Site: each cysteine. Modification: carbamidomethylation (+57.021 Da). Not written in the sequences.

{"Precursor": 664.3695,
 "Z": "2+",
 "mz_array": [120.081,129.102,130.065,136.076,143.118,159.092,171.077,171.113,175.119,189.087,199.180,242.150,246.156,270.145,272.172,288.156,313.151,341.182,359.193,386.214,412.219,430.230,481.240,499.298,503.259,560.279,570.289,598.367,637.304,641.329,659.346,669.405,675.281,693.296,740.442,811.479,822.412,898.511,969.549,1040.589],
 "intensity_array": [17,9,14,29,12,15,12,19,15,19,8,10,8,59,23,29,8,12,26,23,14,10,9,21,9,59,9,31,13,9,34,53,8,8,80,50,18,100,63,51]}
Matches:
#1 STVAASAAAVINPR: 99%
Mods: none
Formula: C56H98N18O19
Calculated mass: 1326.7256 Da
Error: -0.8 ppm
Explained intensity: 74%
Backbone bonds with an ion: 12 of 13
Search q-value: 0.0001
Neutral mass: 1326.724 Da
Residues the ladder does not order: S1-T2
Peak identities:
143.118  int VA-28
171.077  b(2)-18
171.113  int VA
175.119  y(1)
189.087  b(2)
242.150  int VAA
270.145  b(3)-18
272.172  y(2)
288.156  b(3)
341.182  b(4)-18
359.193  b(4)
386.214  y(3)
412.219  b(5)-18
430.230  b(5)
499.298  y(4)
570.289  b(7)-18
598.367  y(5)
641.329  b(8)-18
669.405  y(6)
740.442  y(7)
811.479  y(8)
898.511  y(9)
969.549  y(10)
1040.589  y(11)

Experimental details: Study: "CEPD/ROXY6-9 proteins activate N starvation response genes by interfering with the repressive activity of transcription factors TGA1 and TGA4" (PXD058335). The sample comes from Arabidopsis thaliana. Experimental condition: strain: Col-0; material: root; treatment: biotin 150 µM, 1 h; extract: streptavidin pull-down of biotinylated proteins. Enzyme used for proteolysis: trypsin. Run on Q Exactive HF. The peak lists were processed by MaxQuant, which moves fragments of known charge to their 1+ m/z.